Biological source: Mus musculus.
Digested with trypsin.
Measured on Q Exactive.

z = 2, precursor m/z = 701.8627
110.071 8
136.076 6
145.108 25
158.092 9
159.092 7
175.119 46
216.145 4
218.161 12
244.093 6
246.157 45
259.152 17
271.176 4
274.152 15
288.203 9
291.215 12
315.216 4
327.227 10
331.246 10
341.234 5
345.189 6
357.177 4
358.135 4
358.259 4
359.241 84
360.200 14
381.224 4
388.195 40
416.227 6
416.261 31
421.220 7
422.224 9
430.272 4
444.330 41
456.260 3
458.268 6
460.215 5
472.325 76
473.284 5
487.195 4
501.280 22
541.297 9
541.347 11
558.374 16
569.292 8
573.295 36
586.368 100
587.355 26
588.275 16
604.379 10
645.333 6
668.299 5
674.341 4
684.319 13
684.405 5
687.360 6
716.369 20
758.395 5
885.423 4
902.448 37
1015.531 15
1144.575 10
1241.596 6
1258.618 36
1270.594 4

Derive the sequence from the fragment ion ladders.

At charge 2+, a precursor m/z of 701.8627 gives a neutral mass of 1401.711 Da.

y ions: C-terminus first, starting mass water plus a proton (19.018):
y1 175.119: +156.101 = R
y2 288.203: +113.084 = L/I
y3 416.261: +128.058 = Q
y5 645.333: +229.072 = a gap, perhaps D + N
y6 716.369: +71.036 = A
y7 902.448: +186.079 = W
y8 1015.531: +113.083 = L/I
y9 1144.575: +129.044 = E
Taking the last y ion from MH+ leaves 258.14 = N with the terminal +144.10

b ions read from the N-terminal end; the starting point is a proton (1.007):
b1 259.152: +258.145 = N with the terminal +144.10
b2 388.195: +129.043 = E
b3 501.280: +113.085 = L/I
b4 687.360: +186.080 = W
b5 758.395: +71.035 = A

So far the sequence reads (+144.10)-NELWA{229.072}QLR, with masses in place of the unread parts. I and L are not distinguished.

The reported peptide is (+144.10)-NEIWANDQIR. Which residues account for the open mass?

- ND: calculated 229.070, observed 229.072
Whole peptide: calculated 1401.712 Da, measured 1401.711.

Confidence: 0.99
Peaks accounted for: y1 = 175.119 | y2 = 288.203 | y3 = 416.261 | y5 = 645.333 | y6 = 716.369 | y7 = 902.448 | y8 = 1015.531 | y9 = 1144.575 | b1 = 259.152 | b2 = 388.195 | b3 = 501.280 | b4 = 687.360 | b5 = 758.395 | y1-NH3 = 158.092 | y2-NH3 = 271.176 | y7-NH3 = 885.423 | a2 = 360.200 | a3 = 473.284 | int. DQI = 357.177 | int. NDQ = 358.135 | int. WAND = 487.195 | imm W = 159.092 | cleaved tag = 145.108